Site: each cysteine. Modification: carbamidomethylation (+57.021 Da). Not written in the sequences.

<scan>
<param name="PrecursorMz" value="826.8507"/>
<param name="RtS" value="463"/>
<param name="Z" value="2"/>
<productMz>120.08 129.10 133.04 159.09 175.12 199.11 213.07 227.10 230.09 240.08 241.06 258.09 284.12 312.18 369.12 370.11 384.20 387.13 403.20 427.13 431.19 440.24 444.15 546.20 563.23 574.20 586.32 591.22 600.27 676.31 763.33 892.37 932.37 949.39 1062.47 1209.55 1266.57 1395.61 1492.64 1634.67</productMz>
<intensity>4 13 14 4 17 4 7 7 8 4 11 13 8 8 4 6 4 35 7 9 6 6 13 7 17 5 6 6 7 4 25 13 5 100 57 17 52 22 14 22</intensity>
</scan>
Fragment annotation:
imm F	120.08
a1	133.04
y1	175.12
internal PE-CO	199.11
internal PE	227.10
a2	230.09
b2-H2O	240.08
b2	258.09
internal PEG	284.12
y2	312.18
b3-H2O	369.12
b3	387.13
internal PEGF	431.19
y3	440.24
b4	444.15
a5	563.23
b5	591.22
y4	600.27
y5	763.33
y6	892.37
y7-NH3	932.37
y7	949.39
y8	1062.47
y9	1209.55
y10	1266.57
y11	1395.61
Assignment: CPEGFLGEYCQHR [99%]
Precursor mass error: -0.2 ppm
Share of listed intensity explained: 80%
Bond coverage: 11 of 12
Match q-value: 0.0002
Observed mass: 1651.687 Da
Residues whose order the peaks leave open: C1-P2

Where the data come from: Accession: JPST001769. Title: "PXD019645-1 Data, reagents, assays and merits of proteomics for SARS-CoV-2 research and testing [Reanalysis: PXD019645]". Proteins were proteolysed with trypsin. Run on Orbitrap Fusion Lumos.